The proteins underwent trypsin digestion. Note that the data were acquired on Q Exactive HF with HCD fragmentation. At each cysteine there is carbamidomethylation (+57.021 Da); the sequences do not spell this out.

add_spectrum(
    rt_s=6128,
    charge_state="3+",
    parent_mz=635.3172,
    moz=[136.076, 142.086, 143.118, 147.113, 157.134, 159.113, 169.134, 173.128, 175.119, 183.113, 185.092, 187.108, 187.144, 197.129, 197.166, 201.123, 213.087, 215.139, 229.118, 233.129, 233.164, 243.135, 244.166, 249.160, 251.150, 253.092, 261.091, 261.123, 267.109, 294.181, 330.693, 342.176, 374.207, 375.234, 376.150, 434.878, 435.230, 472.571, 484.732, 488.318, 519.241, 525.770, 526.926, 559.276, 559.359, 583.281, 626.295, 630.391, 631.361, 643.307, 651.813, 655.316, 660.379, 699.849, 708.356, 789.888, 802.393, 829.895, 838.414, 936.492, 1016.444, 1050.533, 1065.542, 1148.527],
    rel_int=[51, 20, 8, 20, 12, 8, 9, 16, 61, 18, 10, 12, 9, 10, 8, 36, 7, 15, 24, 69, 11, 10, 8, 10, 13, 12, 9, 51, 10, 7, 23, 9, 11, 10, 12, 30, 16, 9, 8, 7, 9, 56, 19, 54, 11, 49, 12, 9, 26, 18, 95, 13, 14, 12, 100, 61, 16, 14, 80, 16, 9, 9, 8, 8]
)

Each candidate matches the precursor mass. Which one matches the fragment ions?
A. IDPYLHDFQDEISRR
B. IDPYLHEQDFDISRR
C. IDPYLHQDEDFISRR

The peptide is IDPYLHDFQDEISRR (A).

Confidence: confident, 99%
Labelled peaks: [(708.36, "y11 2+"), (651.81, "y10 2+"), (838.41, "y13 2+"), (233.13, "internal-PY-CO"), (789.89, "y12 2+"), (175.12, "y1"), (525.77, "y8 2+"), (559.28, "y13 3+"), (136.08, "immonium Y"), (261.12, "internal-PY"), (583.28, "y9 2+"), (201.12, "a2"), (229.12, "b2"), (330.69, "y5 2+"), (526.93, "y12 3+"), (215.14, "internal-EI-CO"), (829.90, "y13-NH3 2+"), (660.38, "y5"), (251.15, "internal-LH"), (253.09, "internal-HD"), (626.30, "internal-PYLHD"), (376.15, "internal-DPY"), (699.85, "y11-NH3 2+"), (374.21, "internal-PYL"), (185.09, "internal-DP-CO"), (243.14, "internal-EI"), (1050.53, "y8"), (1148.53, "y9-NH3"), (213.09, "internal-DP")]